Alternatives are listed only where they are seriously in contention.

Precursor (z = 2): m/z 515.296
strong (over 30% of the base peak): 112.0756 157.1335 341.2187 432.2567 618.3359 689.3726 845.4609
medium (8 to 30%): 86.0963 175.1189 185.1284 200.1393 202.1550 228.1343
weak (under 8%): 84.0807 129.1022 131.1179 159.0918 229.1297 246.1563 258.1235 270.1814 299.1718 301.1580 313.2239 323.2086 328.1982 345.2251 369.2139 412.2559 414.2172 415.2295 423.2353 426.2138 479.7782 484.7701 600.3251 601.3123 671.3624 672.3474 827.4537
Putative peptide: ALK(fo)AWSVAR (prob. 0.90)
Mods: formylation on K3
Formula: C47H76N14O12
Theoretical neutral mass: 1028.5767 Da
Measured neutral mass: 1028.577 Da
Residues the ladder does not order: none
Interpreted peaks:
* 86.0963 = L/I immonium
* 157.1335 = a2
* 159.0918 = W immonium
* 175.1189 = y1
* 185.1284 = b2
* 200.1393 = int K(fo)A-CO
* 228.1343 = int K(fo)A
* 229.1297 = y2-NH3
* 246.1563 = y2
* 258.1235 = int AW
* 270.1814 = int LK(fo)
* 301.1580 = y5-NH3++
* 313.2239 = a3
* 323.2086 = b3-H2O
* 328.1982 = y3-NH3
* 341.2187 = b3
* 345.2251 = y3
* 412.2559 = b4
* 414.2172 = int K(fo)AW
* 415.2295 = y4-NH3
* 423.2353 = y7++
* 432.2567 = y4
* 479.7782 = y8++
* 600.3251 = y5-H2O
* 601.3123 = y5-NH3
* 618.3359 = y5
* 671.3624 = y6-H2O
* 672.3474 = y6-NH3
* 689.3726 = y6
* 827.4537 = y7-H2O
* 845.4609 = y7

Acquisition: organism=Mus musculus. Recorded for this sample: material: keratinocytes; genotype: Cre-inducible TurboID-MAP3K1 transgenic. Digestion protease: trypsin. MS instrument: Orbitrap Eclipse | fragmentation: HCD.